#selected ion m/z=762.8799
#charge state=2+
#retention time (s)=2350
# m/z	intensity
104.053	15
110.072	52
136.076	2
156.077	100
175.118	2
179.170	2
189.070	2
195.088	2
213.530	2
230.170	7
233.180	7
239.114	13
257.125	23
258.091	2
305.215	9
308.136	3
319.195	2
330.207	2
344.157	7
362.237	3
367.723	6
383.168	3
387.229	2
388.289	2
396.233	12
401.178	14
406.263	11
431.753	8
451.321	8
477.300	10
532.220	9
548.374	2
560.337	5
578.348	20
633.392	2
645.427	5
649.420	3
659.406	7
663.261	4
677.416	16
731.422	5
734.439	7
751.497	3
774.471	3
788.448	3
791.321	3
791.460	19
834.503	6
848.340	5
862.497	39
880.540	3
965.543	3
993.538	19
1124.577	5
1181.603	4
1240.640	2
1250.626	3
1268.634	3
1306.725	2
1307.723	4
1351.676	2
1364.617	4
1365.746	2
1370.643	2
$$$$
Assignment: (tmtpro)-TATVGGAMMGSTH [0.99]
Elemental formula: C56[13C]7H106N16[15N]2O21S2 | Calculated monoisotopic mass: 1523.7397 Da | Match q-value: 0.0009 | Species: Homo sapiens | Precursor neutral mass: 1523.745 Da | Cleavage: one end was not made by the enzyme
Peak labels:
104.05 → Imm-M
110.07 → Imm-H
156.08 → y1
189.07 → MG internal
239.11 → y2-18
257.13 → y2
305.22 → whole tag
344.16 → y3
383.17 → y4-18
401.18 → y4
406.26 → b1
477.30 → b2
532.22 → y5
560.34 → b3-18
578.35 → b3
649.42 → a4
659.41 → b4-18
663.26 → y6
677.42 → b4
734.44 → b5
791.32 → y8
791.46 → b6
834.50 → a7
848.34 → y9
862.50 → b7
965.54 → a8
993.54 → b8
1124.58 → b9
1181.60 → b10
1240.64 → a11
1250.63 → b11-18
1268.63 → b11
1351.68 → b12-18

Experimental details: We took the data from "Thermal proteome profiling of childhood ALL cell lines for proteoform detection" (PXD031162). In terms of species, the sample is from Homo sapiens. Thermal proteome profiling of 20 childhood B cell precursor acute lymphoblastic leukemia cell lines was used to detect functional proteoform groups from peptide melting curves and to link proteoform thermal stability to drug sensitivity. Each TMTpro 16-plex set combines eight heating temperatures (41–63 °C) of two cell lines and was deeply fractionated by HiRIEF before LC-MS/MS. Enzymatic digestion was performed using trypsin. Spectra from Q Exactive HF, fragmentation method HCD.